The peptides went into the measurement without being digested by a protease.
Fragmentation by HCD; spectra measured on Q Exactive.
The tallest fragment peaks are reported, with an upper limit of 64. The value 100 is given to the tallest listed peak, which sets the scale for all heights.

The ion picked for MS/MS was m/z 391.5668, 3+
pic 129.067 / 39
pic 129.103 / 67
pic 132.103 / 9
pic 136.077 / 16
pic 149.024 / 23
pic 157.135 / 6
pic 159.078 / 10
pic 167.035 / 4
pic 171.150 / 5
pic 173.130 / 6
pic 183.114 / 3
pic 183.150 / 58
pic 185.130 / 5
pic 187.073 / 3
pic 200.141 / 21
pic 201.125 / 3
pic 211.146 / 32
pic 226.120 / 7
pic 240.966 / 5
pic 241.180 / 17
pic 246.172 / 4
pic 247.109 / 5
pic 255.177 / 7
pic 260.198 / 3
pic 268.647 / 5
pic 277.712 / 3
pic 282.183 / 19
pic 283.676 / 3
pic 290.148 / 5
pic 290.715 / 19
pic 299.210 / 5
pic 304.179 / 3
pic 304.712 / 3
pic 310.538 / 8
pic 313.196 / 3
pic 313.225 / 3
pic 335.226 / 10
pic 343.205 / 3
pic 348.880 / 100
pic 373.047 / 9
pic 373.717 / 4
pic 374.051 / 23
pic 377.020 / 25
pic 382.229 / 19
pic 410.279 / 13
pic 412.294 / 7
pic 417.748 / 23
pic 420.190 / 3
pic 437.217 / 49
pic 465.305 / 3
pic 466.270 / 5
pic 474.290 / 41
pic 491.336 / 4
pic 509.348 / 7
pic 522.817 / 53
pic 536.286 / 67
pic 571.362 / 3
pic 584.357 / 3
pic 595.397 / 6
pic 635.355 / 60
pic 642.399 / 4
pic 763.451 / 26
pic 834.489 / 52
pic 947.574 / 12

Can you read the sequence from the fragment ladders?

Taking the precursor at m/z 391.5668 with its charge of 3+, we get a neutral mass of 1171.679 Da.

y series, C-terminal end first, starting from the mass of water plus a proton (19.018):
y2 290.148: +271.130 = a mass that would fit D + R
y3 437.217: +147.069 = F
y4 536.286: +99.069 = V
y5 635.355: +99.069 = V
y6 763.451: +128.096 = K
y7 834.489: +71.038 = A
y8 947.574: +113.085 = L/I
Remaining mass between the last y ion and MH+: 225.11 = a mass that would fit P + Q

Take a proton (1.007) as the start and read the b series from the N-terminus:
b 129.067: +128.060 = a mass that would fit Q, or A + G
b 226.120: +97.053 = P

Partial sequence: <128.060>PLAKVVF<271.130>. Read L as L or I.

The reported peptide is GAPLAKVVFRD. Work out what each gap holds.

GA accounts for the 128.060 gap (calc. 128.059).
RD accounts for the 271.130 gap (calc. 271.128).
Whole peptide: calculated 1171.671 Da, measured 1171.679.

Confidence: confident
Peak assignments: 348.88 y_9^3, 536.29 y_4, 635.36 y_5, 183.15 int(PL-28), 522.82 y_9^2, 834.49 y_7, 437.22 y_3, 474.29 y_8^2, 129.07 b_2, 211.15 int(PL), 763.45 y_6, 417.75 y_7^2, 200.14 int(AK), 282.18 int(APL), 382.23 y_6^2, 410.28 int(PLAK), 947.57 y_8, 226.12 b_3, 412.29 int(LAKV), 509.35 int(PLAKV), 157.14 int(LA-28), 268.65 y_4^2, 290.15 y_2, 185.13 int(LA), 299.21 int(AKV), 373.72 y_6-17^2, 420.19 y_3-17, 313.23 int(LAK), 304.18 int(FR)